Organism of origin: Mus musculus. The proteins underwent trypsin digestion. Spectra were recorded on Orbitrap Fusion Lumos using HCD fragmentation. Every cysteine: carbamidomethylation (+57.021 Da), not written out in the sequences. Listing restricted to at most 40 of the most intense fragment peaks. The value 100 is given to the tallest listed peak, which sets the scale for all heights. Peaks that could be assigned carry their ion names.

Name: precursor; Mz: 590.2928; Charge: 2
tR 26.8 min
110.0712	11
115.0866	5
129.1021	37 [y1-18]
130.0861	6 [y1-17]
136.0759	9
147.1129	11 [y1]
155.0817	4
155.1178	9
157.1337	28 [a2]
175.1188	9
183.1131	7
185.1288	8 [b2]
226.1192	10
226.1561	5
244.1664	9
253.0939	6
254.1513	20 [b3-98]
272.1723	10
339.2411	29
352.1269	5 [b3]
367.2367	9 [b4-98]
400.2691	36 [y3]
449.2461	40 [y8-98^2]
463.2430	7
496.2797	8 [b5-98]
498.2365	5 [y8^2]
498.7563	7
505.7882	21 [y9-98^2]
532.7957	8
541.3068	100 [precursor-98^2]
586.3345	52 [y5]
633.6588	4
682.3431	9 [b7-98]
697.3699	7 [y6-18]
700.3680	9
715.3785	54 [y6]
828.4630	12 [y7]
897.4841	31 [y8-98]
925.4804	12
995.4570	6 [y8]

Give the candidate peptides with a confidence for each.
AIS[+79.9663]LEGEPRK
Chance of being right: 99%
Could also be: nothing close

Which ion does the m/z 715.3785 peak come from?
The ion y6 gives the peak at m/z 715.3785; it corresponds to the last 6 residues (EGEPRK), charge 1+.

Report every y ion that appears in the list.
y1, y3, y5, y6, y7 and y8.

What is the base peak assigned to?
m/z 541.3068: precursor-98^2, the whole peptide after loss of phosphoric acid.

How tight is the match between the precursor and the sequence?
Theory gives m/z 590.2921; the error is then +1.2 ppm.